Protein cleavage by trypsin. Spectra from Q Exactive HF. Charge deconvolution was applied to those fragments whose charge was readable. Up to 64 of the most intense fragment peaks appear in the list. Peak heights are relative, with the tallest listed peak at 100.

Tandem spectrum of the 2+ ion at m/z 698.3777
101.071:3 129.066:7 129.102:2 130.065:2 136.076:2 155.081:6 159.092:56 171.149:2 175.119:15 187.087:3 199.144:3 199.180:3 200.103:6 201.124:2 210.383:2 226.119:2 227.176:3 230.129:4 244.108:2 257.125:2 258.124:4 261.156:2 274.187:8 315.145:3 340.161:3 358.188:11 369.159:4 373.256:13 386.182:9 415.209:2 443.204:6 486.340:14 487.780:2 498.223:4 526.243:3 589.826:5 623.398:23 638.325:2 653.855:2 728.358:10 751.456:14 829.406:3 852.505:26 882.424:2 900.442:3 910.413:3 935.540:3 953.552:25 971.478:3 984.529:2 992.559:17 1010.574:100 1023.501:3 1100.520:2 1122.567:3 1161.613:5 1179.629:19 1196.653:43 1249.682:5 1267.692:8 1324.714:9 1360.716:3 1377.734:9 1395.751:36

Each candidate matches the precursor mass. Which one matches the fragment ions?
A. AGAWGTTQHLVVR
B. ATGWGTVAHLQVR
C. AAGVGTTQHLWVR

Answer: A (AGAWGTTQHLVVR). b and y ions that find a matching peak: 19 for A, 4 for B and 6 for C.

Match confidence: almost certain, 99%
Interpreted peaks: 1010.574 y9, 159.092 Imm-W, 1196.653 y10, 1395.751 p, 852.505 y7, 953.552 y8, 623.398 y5, 1179.629 y10-NH3, 992.559 y9-H2O, 175.119 y1, 486.340 y4, 751.456 y6, 373.256 y3, 358.188 a4, 386.182 b4, 1324.714 y12, 1267.692 y11, 274.187 y2, 129.066 b2, 200.103 b3, 443.204 b5, 1249.682 y11-H2O, 589.826 y10-H2O++, 258.124 int AW, 230.129 int AW-CO, 199.144 int VV, 1023.501 b10, 935.540 y8-H2O, 526.243 b6-H2O, 1122.567 b11, 101.071 a2, 315.145 int GAW, 910.413 b9, 415.209 a5, 171.149 int VV-CO, 653.855 y12-H2O++, 244.108 int WG, 882.424 a9